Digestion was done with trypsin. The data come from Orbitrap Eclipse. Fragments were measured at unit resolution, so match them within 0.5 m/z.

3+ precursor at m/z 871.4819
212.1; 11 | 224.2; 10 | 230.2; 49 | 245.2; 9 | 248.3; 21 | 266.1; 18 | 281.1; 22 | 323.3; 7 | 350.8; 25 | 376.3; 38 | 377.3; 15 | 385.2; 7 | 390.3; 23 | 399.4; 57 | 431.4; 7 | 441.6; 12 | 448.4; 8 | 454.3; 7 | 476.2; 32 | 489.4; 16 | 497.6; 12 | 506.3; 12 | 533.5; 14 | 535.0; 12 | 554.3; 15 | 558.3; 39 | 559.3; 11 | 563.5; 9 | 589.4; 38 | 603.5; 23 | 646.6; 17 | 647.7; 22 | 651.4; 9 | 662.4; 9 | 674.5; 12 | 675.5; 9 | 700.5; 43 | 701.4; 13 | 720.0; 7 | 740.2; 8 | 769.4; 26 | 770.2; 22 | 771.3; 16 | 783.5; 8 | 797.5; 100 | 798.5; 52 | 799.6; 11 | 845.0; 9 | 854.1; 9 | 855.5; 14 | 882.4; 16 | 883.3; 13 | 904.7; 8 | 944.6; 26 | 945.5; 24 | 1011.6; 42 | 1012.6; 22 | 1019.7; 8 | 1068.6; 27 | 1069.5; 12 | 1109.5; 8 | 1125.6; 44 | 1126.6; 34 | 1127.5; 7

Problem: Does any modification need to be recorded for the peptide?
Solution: Yes. Modification(s): a TMT 6/10/11-plex tag on the N-terminus, carbamidomethylation on C1 and a TMT 6/10/11-plex tag on K20.

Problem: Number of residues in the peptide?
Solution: Its length is 20 residues.

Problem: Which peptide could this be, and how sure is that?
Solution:
1. [+229.1629]-C[+57.0215]PAPNLEGGPSVFIFPPNIK[+229.1629] (99%)

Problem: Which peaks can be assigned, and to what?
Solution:
- y2(2+), 245.2
- y4(2+), 350.8
- y1, 376.3
- b5(2+), 385.2
- b1, 390.3
- y5(2+), 399.4
- y2, 489.4
- b3, 558.3
- b3+i, 559.3
- y3, 603.5
- b11-H2O(2+), 646.6
- y4, 700.5
- y4+i, 701.4
- b5, 769.4
- y5, 797.5
- y5+i, 798.5
- b6, 882.4
- y6, 944.6
- b7, 1011.6
- b7+i, 1012.6
- b8, 1068.6
- b8+i, 1069.5
- b9, 1125.6
- b9+i, 1126.6

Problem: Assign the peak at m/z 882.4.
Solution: m/z 882.4 = b6; the first 6 residues (CPAPNL), charge 1+.

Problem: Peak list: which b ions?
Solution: b1, b3, b5, b6, b7, b8 and b9.